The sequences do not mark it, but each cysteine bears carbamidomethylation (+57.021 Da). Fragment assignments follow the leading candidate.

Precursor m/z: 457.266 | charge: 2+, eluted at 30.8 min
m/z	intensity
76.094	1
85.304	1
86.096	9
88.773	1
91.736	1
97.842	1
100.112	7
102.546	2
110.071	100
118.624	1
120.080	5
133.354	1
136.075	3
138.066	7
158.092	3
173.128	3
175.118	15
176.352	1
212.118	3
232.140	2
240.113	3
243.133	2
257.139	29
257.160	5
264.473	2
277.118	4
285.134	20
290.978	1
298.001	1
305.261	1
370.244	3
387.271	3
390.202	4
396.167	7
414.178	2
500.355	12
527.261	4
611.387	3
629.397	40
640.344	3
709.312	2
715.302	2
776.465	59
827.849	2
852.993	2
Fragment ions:
| m/z | ion |
|---|---|
| 175.118 | y1 +R |
| 387.271 | y3 +IV |
| 500.355 | y4 +I |
| 629.397 | y5 +E |
| 776.465 | y6 +F |
| 285.134 | b2 +HF |
| 414.178 | b3 +E |
| 527.261 | b4 +I |
| 640.344 | b5 +I |
| 158.092 | y1-NH3 |
| 257.160 | y2-NH3 |
| 370.244 | y3-NH3 |
| 611.387 | y5-H2O |
| 396.167 | b3-H2O |
| 257.139 | a2 |
| 243.133 | int EI |
| 277.118 | int FE |
| 390.202 | int FEI |
| 86.096 | L/I immonium |
| 110.071 | H immonium |
| 120.080 | F immonium |
Proposed peptide: HFEIIVR
Estimated probability: 0.99
Modified residues: none | Formula: C43H68N12O10 | Matched intensity: 86% | Bond coverage: 6 of 6 | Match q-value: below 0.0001 | Species: Prevotella intermedia | Precursor neutral mass: 912.517 Da | Stretches of unproven order: none

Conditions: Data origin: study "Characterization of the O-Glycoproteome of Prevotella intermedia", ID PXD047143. Organism: Prevotella intermedia ATCC 25611 = DSM 20706. Sample conditions: strain: ATCC 25611. Digestion enzyme: trypsin. Measured on Orbitrap Fusion Lumos.